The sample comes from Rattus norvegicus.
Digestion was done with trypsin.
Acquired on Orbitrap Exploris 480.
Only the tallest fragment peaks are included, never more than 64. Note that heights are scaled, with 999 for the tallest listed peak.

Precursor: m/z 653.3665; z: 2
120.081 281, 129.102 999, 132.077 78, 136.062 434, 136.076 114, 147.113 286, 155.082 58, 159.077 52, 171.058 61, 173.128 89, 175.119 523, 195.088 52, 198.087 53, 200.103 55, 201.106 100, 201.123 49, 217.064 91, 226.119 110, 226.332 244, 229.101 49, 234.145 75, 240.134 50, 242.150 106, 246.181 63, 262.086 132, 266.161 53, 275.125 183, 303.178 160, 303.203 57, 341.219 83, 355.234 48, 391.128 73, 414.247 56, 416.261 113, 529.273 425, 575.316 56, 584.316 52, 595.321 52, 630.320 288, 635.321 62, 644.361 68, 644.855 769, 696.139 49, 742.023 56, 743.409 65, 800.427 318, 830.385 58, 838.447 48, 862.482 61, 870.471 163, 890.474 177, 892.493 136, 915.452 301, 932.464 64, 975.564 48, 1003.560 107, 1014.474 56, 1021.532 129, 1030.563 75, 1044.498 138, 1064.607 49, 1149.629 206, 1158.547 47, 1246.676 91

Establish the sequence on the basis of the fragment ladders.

The neutral mass calculated from the precursor m/z 653.3665 and charge 2+ is 1304.718 Da.

y ladder as read from the C-terminus, with water plus a proton (19.018) as the base:
y1 175.119: +156.101 = R
y2 303.178: +128.059 = Q
y3 416.261: +113.083 = L/I
y(n) 892.493: +476.232 = an unresolved gap
y(n) 1021.532: +129.039 = E
y(n) 1149.629: +128.097 = K
Mass difference, last y ion to MH+: 156.10 = R

Reading from the N-terminal end, the b series starts at a proton (1.007):
b(n) 414.247: +413.240 = an unresolved gap
b(n) 890.474: +476.227 = an unresolved gap
b(n) 1003.560: +113.086 = L/I
Subtracting water and the last b ion from MH+: 284.16 = maybe Q + R; order not shown

Reading, N- to C-terminus: RKE[gap 476.227]LQR (unresolved stretches are given as masses). Any L could be I.

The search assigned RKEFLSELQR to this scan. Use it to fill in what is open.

Gap 476.227 -> FLSE (476.227)
Its calculated mass is 1304.720 Da, and the precursor gives 1304.718.

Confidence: 99%
Fragment annotation:
* 175.119 = y1
* 303.178 = y2
* 416.261 = y3
* 892.493 = y7
* 1021.532 = y8
* 1149.629 = y9
* 575.316 = y9(2+)
* 414.247 = b3
* 890.474 = b7
* 1003.560 = b8
* 862.482 = a7
* 975.564 = a8
* 644.361 = prec-H2O(2+)
* 644.855 = prec-NH3(2+)
* 120.081 = imm. F
Likely co-fragmented peptide: M(+15.99)NEDGLTPEQR (2+), giving b2 262.086, b3 391.128, y4 529.273, y5 630.320, y6 743.409, y7 800.427, y8 915.452, y9 1044.498, y10 1158.547